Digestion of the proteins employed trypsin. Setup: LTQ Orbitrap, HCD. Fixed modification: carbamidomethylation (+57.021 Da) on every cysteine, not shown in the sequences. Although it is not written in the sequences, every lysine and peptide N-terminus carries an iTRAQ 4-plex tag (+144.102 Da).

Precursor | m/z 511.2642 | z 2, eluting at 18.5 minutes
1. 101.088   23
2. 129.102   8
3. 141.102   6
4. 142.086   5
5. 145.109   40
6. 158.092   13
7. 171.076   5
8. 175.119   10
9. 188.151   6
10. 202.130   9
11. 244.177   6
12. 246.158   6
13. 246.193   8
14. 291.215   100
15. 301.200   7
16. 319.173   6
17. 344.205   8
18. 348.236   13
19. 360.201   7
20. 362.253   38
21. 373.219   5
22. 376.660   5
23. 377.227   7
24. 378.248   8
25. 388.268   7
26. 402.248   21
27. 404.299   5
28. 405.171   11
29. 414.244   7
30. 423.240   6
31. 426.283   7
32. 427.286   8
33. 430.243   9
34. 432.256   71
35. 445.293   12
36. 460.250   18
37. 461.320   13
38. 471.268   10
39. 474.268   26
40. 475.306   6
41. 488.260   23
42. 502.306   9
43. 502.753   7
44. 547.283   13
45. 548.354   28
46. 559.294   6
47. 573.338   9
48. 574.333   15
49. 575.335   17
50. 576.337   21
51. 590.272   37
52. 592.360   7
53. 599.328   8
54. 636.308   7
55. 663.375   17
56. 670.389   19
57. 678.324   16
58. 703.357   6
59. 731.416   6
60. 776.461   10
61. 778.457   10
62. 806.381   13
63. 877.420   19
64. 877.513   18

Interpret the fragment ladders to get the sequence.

Neutral mass 1020.514 Da (precursor m/z 511.2642, 2+).

y series read C-terminus first; origin at water plus a proton (19.018):
y1 175.119: +156.101 = R
y3 319.173: +144.054 = a gap that could be G + S
y4 432.256: +113.083 = L/I
y5 547.283: +115.027 = D
y6 678.324: +131.041 = M
y7 806.381: +128.057 = Q
From the end of the y ladder to the whole peptide (MH+): 215.14 = A with the terminal +144.10

b series, read from the N-terminus, beginning at a proton (1.007):
b2 344.205: +343.198 = a gap that could be A + Q, after taking off the terminal +144.10
b4 590.272: +246.067 = a gap that could be D + M
b5 703.357: +113.085 = L/I
Step from the last b ion to MH+ less water: 300.15 = residues left unassigned

Result: AQMDL<gap 144.054>R, incomplete where a mass is shown. Leu and Ile weigh the same, so both are written L.

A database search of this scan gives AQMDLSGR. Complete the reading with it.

144.054 = SG (calculated 144.053)
Peptide mass: 1020.514 Da (calculated).

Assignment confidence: very strong, 99%
Peak labels: 145.109 [intact tag], 158.092 [y1-17], 175.119 [y1], 188.151 [a1], 319.173 [y3], 344.205 [b2], 414.244 [y4-18], 432.256 [y4], 502.753 [prec-17(2+)], 547.283 [y5], 590.272 [b4], 678.324 [y6], 703.357 [b5], 806.381 [y7]